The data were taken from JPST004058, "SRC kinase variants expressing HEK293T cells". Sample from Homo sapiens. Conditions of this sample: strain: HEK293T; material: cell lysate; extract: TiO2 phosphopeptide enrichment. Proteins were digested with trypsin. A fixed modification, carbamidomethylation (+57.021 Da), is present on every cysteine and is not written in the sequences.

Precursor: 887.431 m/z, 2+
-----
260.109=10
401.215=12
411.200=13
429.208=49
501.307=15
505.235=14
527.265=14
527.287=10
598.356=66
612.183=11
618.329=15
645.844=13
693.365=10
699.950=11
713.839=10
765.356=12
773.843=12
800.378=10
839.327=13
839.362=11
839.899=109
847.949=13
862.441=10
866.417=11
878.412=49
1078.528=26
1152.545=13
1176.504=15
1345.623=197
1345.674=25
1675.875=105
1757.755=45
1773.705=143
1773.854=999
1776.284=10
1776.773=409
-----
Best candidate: AADGGERPLAAS(+79.97)PPGTVK 0.60
Assigned peaks:
prec: 1773.85
y(6): 598.36
prec-H2O++: 878.41
b(12)-H3PO4: 1078.53
b(12): 1176.50
y(5): 501.31
y(7): 765.36